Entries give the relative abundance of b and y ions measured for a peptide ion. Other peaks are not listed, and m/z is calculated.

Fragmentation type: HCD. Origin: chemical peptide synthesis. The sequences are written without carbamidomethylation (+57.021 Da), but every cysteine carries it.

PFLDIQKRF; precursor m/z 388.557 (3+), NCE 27
166.09 3 (y1), 245.13 20 (b2), 289.67 2 (y4++), 322.19 12 (y2), 346.22 38 (y5++), 358.21 8 (b3),
403.73 22 (y6++), 450.28 45 (y3), 460.27 70 (y7++), 473.24 52 (b4), 533.81 100 (y8++), 578.34 43 (y4),
586.32 5 (b5), 691.42 18 (y5), 806.45 56 (y6), 919.54 8 (y7)

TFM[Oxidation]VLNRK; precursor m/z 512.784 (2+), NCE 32
147.11 7 (y1), 249.12 54 (b2), 265.67 1 (y4++), 303.21 6 (y2), 315.21 3 (y5++), 388.73 73 (y6++),
396.16 29 (b3), 417.26 38 (y3), 439.73 2 (b7++), 462.26 49 (y7++), 495.23 6 (b4), 530.34 85 (y4),
629.41 100 (y5), 776.44 94 (y6), 878.46 2 (b7), 923.51 3 (y7)

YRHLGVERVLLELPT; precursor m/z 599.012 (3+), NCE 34
217.12 51 (y2), 320.17 3 (b2), 330.20 1 (y3), 506.28 3 (b8++), 555.81 1 (b9++), 612.35 5 (b10++),
668.90 10 (b11++), 669.90 1 (y12++), 733.42 100 (b12++), 789.96 21 (b13++)

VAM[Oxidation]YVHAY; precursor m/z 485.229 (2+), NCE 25
171.11 43 (b2), 182.08 9 (y1), 253.12 8 (y2), 318.15 17 (b3), 359.17 9 (b6++), 390.18 30 (y3),
394.69 8 (b7++), 400.18 30 (y6++), 435.69 42 (y7++), 481.21 5 (b4), 489.25 15 (y4), 580.28 3 (b5),
652.31 52 (y5), 717.34 6 (b6), 788.38 4 (b7), 799.34 100 (y6), 870.38 76 (y7)

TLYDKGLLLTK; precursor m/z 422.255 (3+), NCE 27
147.11 6 (y1), 215.14 12 (b2), 248.16 8 (y2), 361.24 5 (y3), 386.77 10 (y7++), 444.28 10 (y8++),
474.33 5 (y4), 525.81 100 (y9++), 582.36 18 (y10++), 587.41 1 (y5), 644.43 14 (y6), 772.53 6 (y7),
791.43 2 (b7), 887.56 6 (y8), 904.51 2 (b8)

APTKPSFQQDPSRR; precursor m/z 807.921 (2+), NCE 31
175.12 28 (y1), 270.14 11 (b3), 515.30 100 (y4), 609.30 17 (y10++), 673.35 11 (y11++), 723.88 11 (y12++),
772.40 11 (y13++), 1100.54 72 (b10), 1217.60 22 (y10), 1440.72 11 (b13)

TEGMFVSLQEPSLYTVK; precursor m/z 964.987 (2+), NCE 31
147.11 7 (y1), 231.10 13 (b2), 246.18 7 (y2), 288.12 60 (b3), 347.23 16 (y3), 419.16 20 (b4),
510.29 17 (y4), 566.23 13 (b5), 623.38 5 (y5), 665.30 9 (b6), 710.41 1 (y6), 752.33 2 (b7),
807.46 79 (y7), 936.50 32 (y8), 1064.56 37 (y9), 1122.51 4 (b10), 1177.65 25 (y10), 1264.68 100 (y11),
1363.75 36 (y12), 1510.82 15 (y13)

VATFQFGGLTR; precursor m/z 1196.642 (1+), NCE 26
175.12 100 (y1), 503.29 23 (y5), 650.36 28 (y6), 694.36 32 (b6), 778.42 22 (y7), 808.40 45 (b8),
921.48 47 (b9), 925.49 22 (y8), 1022.53 28 (b10)

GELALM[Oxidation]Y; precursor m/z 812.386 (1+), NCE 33
187.07 20 (b2), 300.16 100 (b3), 329.12 89 (y2), 371.19 75 (b4), 442.20 31 (y3), 484.28 17 (b5),
513.24 4 (y4), 626.32 3 (y5), 631.31 4 (b6)

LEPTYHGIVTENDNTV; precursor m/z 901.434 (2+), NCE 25
118.09 1 (y1), 219.13 29 (y2), 243.13 51 (b2), 333.18 10 (y3), 441.23 3 (b4), 448.20 4 (y4),
562.25 11 (y5), 604.30 4 (b5), 620.81 1 (b11++), 677.84 2 (b12++), 691.29 11 (y6), 735.35 13 (b13++),
741.36 18 (b6), 780.37 100 (y14++), 798.38 10 (b7), 842.89 68 (b15++), 844.89 2 (y15++), 891.41 12 (y8),
911.46 39 (b8), 1010.53 63 (b9), 1061.51 3 (y10), 1111.58 12 (b10), 1198.57 5 (y11), 1240.62 22 (b11),
1354.66 12 (b12), 1361.63 2 (y12), 1462.68 1 (y13), 1469.69 14 (b13), 1559.73 15 (y14), 1583.73 9 (b14)

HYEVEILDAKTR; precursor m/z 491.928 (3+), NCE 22
175.12 22 (y1), 238.15 49 (y4++), 276.17 9 (y2), 295.67 22 (y5++), 301.13 26 (b2), 352.21 39 (y6++),
386.19 15 (b6++), 404.26 15 (y3), 408.75 29 (y7++), 473.27 21 (y8++), 475.30 23 (y4), 522.81 16 (y9++),
529.24 16 (b4), 587.33 41 (y10++), 590.33 100 (y5), 658.28 77 (b5), 668.86 71 (y11++), 703.41 41 (y6),
771.37 78 (b6), 884.45 14 (b7), 999.48 25 (b8)